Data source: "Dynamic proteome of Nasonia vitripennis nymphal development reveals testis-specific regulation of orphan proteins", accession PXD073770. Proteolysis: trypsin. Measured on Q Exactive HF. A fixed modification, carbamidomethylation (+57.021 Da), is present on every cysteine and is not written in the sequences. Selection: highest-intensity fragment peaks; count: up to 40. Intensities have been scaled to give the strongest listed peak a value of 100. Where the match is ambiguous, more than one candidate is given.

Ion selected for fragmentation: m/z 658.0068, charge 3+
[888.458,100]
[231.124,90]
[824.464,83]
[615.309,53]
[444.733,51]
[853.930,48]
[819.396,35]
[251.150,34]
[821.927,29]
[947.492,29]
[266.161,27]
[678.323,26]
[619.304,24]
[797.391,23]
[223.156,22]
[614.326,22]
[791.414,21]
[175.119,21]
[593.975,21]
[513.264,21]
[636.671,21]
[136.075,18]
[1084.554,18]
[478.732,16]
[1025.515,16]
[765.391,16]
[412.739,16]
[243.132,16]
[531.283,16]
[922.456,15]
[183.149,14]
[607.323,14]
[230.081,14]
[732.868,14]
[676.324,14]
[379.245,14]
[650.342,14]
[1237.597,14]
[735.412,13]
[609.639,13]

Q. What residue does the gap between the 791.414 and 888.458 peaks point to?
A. The step is 97.044; proline (P) has residue mass 97.053 and matches it.

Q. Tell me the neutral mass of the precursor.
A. The neutral mass is 1970.999 Da, from (m/z − 1.00728) × 3.

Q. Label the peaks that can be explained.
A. 175.12: y1 +R | 531.28: y4 +ENL | 678.32: y5 +M(ox) | 791.41: y6 +I | 888.46: y7 +P | 444.73: y7++ | 1025.52: y8 +H | 513.26: y8++ | 1237.60: y10 +PD | 619.30: y10++ | 676.32: y11++ +N | 732.87: y12++ +I | 797.39: y13++ +E | 853.93: y14++ +L | 922.46: y15++ +H | 615.31: y15+++ | 266.16: b2 +KH | 379.25: b3 +L | 735.41: b6 +EIN | 947.49: b8 +PD | 1084.55: b9 +H | 614.33: y5-CH4SO | 824.46: y7-CH4SO | 765.39: y13-CH4SO++ | 821.93: y14-CH4SO++ | 636.67: precursor-CH4SO+++ | 223.16: internal HL-CO | 243.13: internal LE | 251.15: internal HL

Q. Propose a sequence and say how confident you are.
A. KHLEINPDHPIM(ox)ENLR, 99%